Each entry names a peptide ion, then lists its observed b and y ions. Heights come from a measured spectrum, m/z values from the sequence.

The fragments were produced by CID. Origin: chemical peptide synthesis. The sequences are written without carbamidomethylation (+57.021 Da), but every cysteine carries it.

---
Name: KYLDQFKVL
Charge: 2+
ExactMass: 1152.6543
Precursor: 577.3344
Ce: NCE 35
ms2:
  231.170: 10  # y2
  292.166: 3  # b2
  359.265: 4  # y3
  375.213: 2  # y6++
  405.250: 6  # b3
  462.253: 4  # b7++
  506.334: 4  # y4
  511.787: 100  # b8++
  513.287: 1  # y8++
  520.277: 48  # b4
  634.392: 14  # y5
  648.335: 4  # b5
  749.419: 7  # y6
  795.404: 26  # b6
  862.503: 12  # y7
  923.499: 46  # b7
  1022.567: 2  # b8
  1025.567: 22  # y8

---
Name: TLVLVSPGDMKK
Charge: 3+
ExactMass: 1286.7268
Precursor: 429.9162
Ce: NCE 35
ms2:
  215.139: 18  # b2
  314.207: 6  # b3
  338.178: 4  # y6++
  381.694: 3  # y7++
  487.771: 18  # y9++
  537.305: 100  # y10++
  593.847: 2  # y11++
  675.349: 3  # y6

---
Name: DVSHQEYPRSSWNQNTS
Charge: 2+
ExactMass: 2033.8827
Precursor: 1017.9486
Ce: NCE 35
ms2:
  439.194: 8  # b4
  449.199: 1  # y4
  563.242: 2  # y5
  567.252: 16  # b5
  643.792: 1  # b11++
  696.295: 33  # b6
  736.831: 3  # b12++
  749.321: 2  # y6
  793.853: 7  # b13++
  798.856: 5  # y13++
  836.353: 3  # y7
  857.882: 38  # b14++
  859.358: 62  # b7
  867.385: 24  # y14++
  910.901: 23  # y15++
  914.904: 45  # b15++
  923.385: 2  # y8
  956.411: 42  # b8
  960.435: 26  # y16++
  965.427: 45  # b16++
  1079.486: 6  # y9
  1112.512: 8  # b9
  1176.539: 100  # y10
  1199.544: 6  # b10
  1286.576: 6  # b11
  1339.603: 48  # y11
  1468.645: 28  # y12
  1472.655: 15  # b12
  1586.698: 9  # b13
  1596.704: 21  # y13
  1714.757: 2  # b14

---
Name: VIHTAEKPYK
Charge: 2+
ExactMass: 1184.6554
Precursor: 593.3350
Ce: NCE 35
ms2:
  213.160: 2  # b2
  261.655: 9  # b5++
  310.176: 7  # y2
  332.687: 9  # y5++
  350.219: 26  # b3
  368.205: 1  # y6++
  390.224: 3  # b7++
  407.229: 21  # y3
  418.729: 2  # y7++
  438.751: 3  # b8++
  451.266: 11  # b4
  487.259: 100  # y8++
  520.282: 6  # b9++
  522.303: 10  # b5
  535.324: 22  # y4
  543.801: 26  # y9++
  651.346: 20  # b6
  664.366: 11  # y5
  735.404: 23  # y6
  779.441: 20  # b7
  836.451: 39  # y7
  876.494: 3  # b8
  973.510: 12  # y8
  1039.557: 10  # b9

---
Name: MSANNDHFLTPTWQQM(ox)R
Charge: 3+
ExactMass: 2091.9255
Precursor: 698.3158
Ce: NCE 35
ms2:
  219.080: 1  # b2
  290.117: 1  # b3
  322.154: 2  # y2
  382.679: 4  # y5++
  404.160: 1  # b4
  433.203: 1  # y6++
  450.213: 16  # y3
  459.182: 2  # b8++
  481.729: 100  # y7++
  515.724: 6  # b9++
  532.253: 21  # y8++
  566.248: 20  # b10++
  578.271: 16  # y4
  588.795: 3  # y9++
  614.774: 3  # b11++
  633.230: 1  # b6
  662.329: 2  # y10++
  665.298: 9  # b12++
  730.859: 2  # y11++
  758.338: 8  # b13++
  764.351: 15  # y5
  770.289: 2  # b7
  788.372: 2  # y12++
  822.367: 7  # b14++
  845.394: 2  # y13++
  865.398: 6  # y6
  886.396: 4  # b15++
  902.415: 6  # y14++
  917.357: 2  # b8
  937.934: 21  # y15++
  959.914: 4  # b16++
  962.451: 37  # y7
  981.450: 25  # y16++
  1030.441: 12  # b9
  1063.499: 7  # y8
  1131.489: 42  # b10
  1329.589: 2  # b12

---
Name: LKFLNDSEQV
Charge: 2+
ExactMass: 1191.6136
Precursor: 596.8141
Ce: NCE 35
ms2:
  242.186: 7  # b2
  246.145: 4  # y2
  375.187: 1  # y3
  389.255: 3  # b3
  462.219: 3  # y4
  474.245: 5  # b8++
  502.339: 15  # b4
  538.275: 100  # b9++
  577.246: 6  # y5
  616.382: 5  # b5
  691.289: 11  # y6
  731.409: 7  # b6
  804.373: 2  # y7
  818.441: 3  # b7
  947.483: 17  # b8
  951.442: 14  # y8
  1075.542: 5  # b9

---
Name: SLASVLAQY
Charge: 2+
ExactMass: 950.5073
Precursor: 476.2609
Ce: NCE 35
ms2:
  182.081: 54  # y1
  201.123: 11  # b2
  272.160: 7  # b3
  310.140: 30  # y2
  359.193: 12  # b4
  381.177: 93  # y3
  458.261: 100  # b5
  494.261: 96  # y4
  571.345: 69  # b6
  593.329: 20  # y5
  642.382: 21  # b7
  680.361: 11  # y6
  751.398: 23  # y7
  770.441: 67  # b8

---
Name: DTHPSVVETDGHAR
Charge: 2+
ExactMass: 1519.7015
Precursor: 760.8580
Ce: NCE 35
ms2:
  354.141: 15  # b3
  440.236: 23  # y4
  538.226: 2  # b5
  555.263: 3  # y5
  584.291: 14  # y11++
  637.294: 6  # b6
  638.284: 2  # b12++
  652.821: 22  # y12++
  656.311: 8  # y6
  673.802: 1  # b13++
  703.345: 33  # y13++
  736.362: 6  # b7
  785.354: 9  # y7
  865.405: 7  # b8
  884.422: 20  # y8
  966.453: 3  # b9
  983.490: 5  # y9
  1070.522: 9  # y10
  1081.480: 16  # b10
  1167.575: 100  # y11
  1275.560: 1  # b12

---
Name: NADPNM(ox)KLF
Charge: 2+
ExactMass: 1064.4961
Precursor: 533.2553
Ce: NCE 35
ms2:
  166.086: 42  # y1
  186.087: 16  # b2
  277.654: 8  # y4++
  279.170: 6  # y2
  301.114: 10  # b3
  383.202: 5  # y6++
  394.174: 15  # b7++
  398.167: 2  # b4
  407.265: 3  # y3
  440.715: 21  # y7++
  450.716: 100  # b8++
  476.234: 8  # y8++
  512.210: 32  # b5
  659.245: 3  # b6
  765.396: 35  # y6
  787.340: 21  # b7
  880.423: 21  # y7
  900.424: 74  # b8

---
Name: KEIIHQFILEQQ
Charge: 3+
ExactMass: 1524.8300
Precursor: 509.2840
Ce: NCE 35
ms2:
  147.076: 3  # y1
  258.145: 6  # b2
  275.135: 2  # y2
  404.178: 1  # y3
  448.753: 3  # b7++
  484.313: 4  # b4
  561.837: 17  # b9++
  626.358: 43  # b10++
  634.854: 5  # y10++
  690.388: 100  # b11++
  699.375: 1  # y11++

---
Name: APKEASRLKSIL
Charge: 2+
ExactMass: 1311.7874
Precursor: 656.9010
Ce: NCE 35
ms2:
  245.186: 1  # y2
  297.192: 5  # b3
  332.218: 1  # y3
  370.706: 8  # b7++
  408.769: 6  # y7++
  426.235: 7  # b4
  427.248: 14  # b8++
  444.287: 2  # y8++
  460.313: 7  # y4
  491.296: 35  # b9++
  497.272: 5  # b5
  508.809: 35  # y9++
  534.812: 30  # b10++
  572.856: 47  # y10++
  573.397: 12  # y5
  584.304: 3  # b6
  591.354: 100  # b11++
  621.382: 33  # y11++
  729.498: 3  # y6
  740.405: 5  # b7
  816.530: 8  # y7
  853.489: 9  # b8
  887.567: 15  # y8
  981.584: 14  # b9
  1016.610: 17  # y9
  1144.705: 5  # y10

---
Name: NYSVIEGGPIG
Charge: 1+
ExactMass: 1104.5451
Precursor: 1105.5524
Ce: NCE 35
ms2:
  343.198: 2  # y4
  365.146: 2  # b3
  400.219: 5  # y5
  464.214: 5  # b4
  529.262: 32  # y6
  577.298: 10  # b5
  642.346: 37  # y7
  706.341: 23  # b6
  741.414: 8  # y8
  763.362: 19  # b7
  820.384: 54  # b8
  828.446: 16  # y9
  917.436: 7  # b9
  991.509: 5  # y10
  1030.520: 100  # b10

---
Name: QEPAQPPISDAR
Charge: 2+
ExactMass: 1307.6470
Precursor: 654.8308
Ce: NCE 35
ms2:
  246.156: 6  # y2
  258.108: 5  # b2
  378.206: 2  # y7++
  426.198: 4  # b4
  442.235: 1  # y8++
  448.215: 4  # y4
  526.280: 55  # y10++
  554.257: 22  # b5
  755.405: 100  # y7
  861.446: 1  # b8
  883.463: 3  # y8
  1051.553: 22  # y10
  1063.505: 3  # b10